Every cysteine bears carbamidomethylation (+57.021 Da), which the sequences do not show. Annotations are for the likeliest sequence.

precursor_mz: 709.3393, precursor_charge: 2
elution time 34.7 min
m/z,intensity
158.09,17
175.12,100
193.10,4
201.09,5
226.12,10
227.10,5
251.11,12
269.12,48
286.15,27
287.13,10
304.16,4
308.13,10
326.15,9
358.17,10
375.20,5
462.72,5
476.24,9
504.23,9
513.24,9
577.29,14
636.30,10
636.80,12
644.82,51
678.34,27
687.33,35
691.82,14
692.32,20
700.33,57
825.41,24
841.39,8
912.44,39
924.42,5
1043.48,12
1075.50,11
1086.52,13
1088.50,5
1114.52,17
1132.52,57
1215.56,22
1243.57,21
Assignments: 158.09 -> y1-NH3, 175.12 -> y1, 201.09 -> int AE, 269.12 -> b2-NH3, 286.15 -> b2, 287.13 -> y2-NH3, 304.16 -> y2, 326.15 -> b3-NH3, 358.17 -> y3-NH3, 375.20 -> y3, 462.72 -> b8-H2O++, 476.24 -> y4, 513.24 -> b9-H2O++, 577.29 -> y5, 636.30 -> y11-NH3++, 636.80 -> y11-NH3++ 13C, 644.82 -> y11++, 678.34 -> y6, 700.33 -> prec-H2O++, 825.41 -> y7, 841.39 -> b7, 912.44 -> y8, 924.42 -> b8-H2O, 1043.48 -> b9, 1075.50 -> y9, 1086.52 -> a10, 1114.52 -> b10, 1132.52 -> y10, 1215.56 -> a11, 1243.57 -> b11
Peptide: ERGYSFTTTAER (confidence 99%)
Formula: C60H92N18O22 | Theoretical neutral mass: 1416.6634 Da | Explained intensity: 84% | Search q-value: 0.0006 | Order not shown by the fragments: none

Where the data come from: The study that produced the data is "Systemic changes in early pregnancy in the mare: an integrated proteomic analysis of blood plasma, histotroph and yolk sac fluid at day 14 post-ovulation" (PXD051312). Taxonomy: Equus caballus. Protein digestion was performed with trypsin. These are HCD spectra.